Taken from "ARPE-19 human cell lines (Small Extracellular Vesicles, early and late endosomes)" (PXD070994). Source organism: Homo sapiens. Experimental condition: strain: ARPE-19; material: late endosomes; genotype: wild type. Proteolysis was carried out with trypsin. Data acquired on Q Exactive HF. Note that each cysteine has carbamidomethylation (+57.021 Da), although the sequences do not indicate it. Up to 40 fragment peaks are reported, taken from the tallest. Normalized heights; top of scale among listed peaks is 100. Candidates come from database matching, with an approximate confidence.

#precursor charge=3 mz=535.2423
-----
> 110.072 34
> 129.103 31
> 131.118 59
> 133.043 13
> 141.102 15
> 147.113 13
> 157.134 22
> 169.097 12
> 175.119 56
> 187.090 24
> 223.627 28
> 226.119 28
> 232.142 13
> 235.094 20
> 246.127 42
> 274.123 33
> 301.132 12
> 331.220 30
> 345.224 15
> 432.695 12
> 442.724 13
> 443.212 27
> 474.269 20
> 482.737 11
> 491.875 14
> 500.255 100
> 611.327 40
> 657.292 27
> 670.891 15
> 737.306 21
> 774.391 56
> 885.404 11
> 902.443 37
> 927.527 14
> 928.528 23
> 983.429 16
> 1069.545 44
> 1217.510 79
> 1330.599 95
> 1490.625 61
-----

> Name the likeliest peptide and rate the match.
LCLSEHSSEDDRR
Confidence in the match: 0.99

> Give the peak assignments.
y1 = 175.119 | y2 = 331.220 | y3 2+ = 223.627 | y7 2+ = 432.695 | y10 = 1217.510 | y11 = 1330.599 | y12 = 1490.625 | b2 = 274.123 | y8-H2O = 983.429 | y11-NH3 2+ = 657.292 | y12-NH3 2+ = 737.306 | a2 = 246.127 | Imm-H = 110.072 | Imm-C(cam) = 133.043